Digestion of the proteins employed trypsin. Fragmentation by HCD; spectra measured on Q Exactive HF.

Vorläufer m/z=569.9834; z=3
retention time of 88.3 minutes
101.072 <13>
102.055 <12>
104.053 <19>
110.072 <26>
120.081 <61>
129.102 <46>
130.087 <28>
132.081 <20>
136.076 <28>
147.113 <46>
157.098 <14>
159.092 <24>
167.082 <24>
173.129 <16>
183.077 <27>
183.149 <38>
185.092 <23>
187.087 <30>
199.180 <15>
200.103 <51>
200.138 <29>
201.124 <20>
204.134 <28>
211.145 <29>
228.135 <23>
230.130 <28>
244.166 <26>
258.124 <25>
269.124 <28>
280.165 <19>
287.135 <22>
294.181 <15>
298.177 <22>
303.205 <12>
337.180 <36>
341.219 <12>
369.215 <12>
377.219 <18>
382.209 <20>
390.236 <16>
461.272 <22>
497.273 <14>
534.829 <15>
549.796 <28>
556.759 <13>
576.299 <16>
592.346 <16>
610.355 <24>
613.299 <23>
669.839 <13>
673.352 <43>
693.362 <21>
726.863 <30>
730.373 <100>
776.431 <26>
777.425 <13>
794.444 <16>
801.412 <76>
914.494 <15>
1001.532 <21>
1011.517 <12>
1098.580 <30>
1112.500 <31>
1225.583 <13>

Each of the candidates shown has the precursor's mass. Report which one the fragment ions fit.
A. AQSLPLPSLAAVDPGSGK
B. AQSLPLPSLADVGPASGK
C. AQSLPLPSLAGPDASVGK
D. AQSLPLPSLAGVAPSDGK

C

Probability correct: 99%
Annotated peaks: 101.072 (Imm-Q); 129.102 (y_1-H2O); 130.087 (y_1-NH3); 147.113 (y_1); 157.098 (internal VG); 167.082 (internal PS-H2O); 173.129 (internal SL-CO); 183.077 (b_2-NH3); 183.149 (internal LP-CO); 185.092 (internal PS); 200.103 (b_2); 201.124 (internal SL); 204.134 (y_2); 211.145 (internal LP); 269.124 (b_3-H2O); 280.165 (internal SLP-H2O); 287.135 (b_3); 298.177 (internal SLP); 303.205 (y_3); 337.180 (y_7++); 369.215 (internal PSLA); 382.209 (b_4-H2O); 390.236 (y_4); 461.272 (y_5); 497.273 (b_5); 549.796 (y_12++); 576.299 (y_6); 592.346 (b_6-H2O); 610.355 (b_6); 673.352 (y_7); 730.373 (y_8); 776.431 (b_8-H2O); 794.444 (b_8); 801.412 (y_9); 914.494 (y_10); 1001.532 (y_11); 1098.580 (y_12)